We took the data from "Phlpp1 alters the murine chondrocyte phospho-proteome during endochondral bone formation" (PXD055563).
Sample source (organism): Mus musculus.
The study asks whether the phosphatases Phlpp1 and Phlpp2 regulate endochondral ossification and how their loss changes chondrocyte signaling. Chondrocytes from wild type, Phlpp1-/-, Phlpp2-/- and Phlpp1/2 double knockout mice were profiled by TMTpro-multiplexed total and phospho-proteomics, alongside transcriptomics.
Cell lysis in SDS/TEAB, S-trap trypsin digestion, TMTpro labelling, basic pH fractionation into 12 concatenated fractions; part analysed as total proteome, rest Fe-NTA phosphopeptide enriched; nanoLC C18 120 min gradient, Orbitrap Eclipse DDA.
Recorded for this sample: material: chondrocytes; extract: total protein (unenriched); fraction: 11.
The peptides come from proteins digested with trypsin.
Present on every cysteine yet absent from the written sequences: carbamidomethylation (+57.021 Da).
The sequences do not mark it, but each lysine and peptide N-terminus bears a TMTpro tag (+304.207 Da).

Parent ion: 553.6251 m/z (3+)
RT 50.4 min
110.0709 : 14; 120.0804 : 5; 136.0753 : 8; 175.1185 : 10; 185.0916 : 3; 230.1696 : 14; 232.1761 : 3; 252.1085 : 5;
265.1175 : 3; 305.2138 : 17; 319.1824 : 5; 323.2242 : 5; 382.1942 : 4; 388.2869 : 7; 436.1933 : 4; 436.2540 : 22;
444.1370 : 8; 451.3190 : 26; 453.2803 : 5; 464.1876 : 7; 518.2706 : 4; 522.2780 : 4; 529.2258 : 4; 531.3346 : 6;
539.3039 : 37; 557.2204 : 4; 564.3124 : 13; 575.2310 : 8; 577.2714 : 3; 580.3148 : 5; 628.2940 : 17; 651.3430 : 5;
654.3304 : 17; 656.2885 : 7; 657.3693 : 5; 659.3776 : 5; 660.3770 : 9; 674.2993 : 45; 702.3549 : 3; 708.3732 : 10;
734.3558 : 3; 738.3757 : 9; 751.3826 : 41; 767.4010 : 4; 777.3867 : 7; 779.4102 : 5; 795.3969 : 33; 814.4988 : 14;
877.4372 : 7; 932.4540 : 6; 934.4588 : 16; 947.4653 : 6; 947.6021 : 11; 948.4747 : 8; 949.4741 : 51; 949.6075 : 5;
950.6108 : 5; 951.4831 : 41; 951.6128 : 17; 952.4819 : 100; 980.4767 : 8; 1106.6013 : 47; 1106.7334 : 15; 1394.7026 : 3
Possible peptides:
- MQSSGIPDGGHIR [confident, 99%]
Elemental formula: C63[13C]7H116N20[15N]2O22S
Calculated mass: 1657.8531 Da
Intensity explained: 30%
Cleavages seen: 9 of 12
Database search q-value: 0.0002
Protein: E3 ubiquitin-protein ligase UBR4 (Ubr4, A2AN08)
Protein positions: 2738-2750
Species: Mus musculus
Order not fixed by the main ion series: G9-I12
Peak annotations:
110.07  immonium H
175.12  y1+
252.11  internal-GGH
305.21  cleaved tag
436.25  b1+
464.19  internal-PDGGH
522.28  y5-NH3+
539.30  y5+
564.31  b2+
577.27  internal-PDGGHI
651.34  b3+
654.33  y6+
734.36  y7-NH3+
738.38  b4+
751.38  y7+
767.40  a5+
777.39  b5-H2O+
795.40  b5+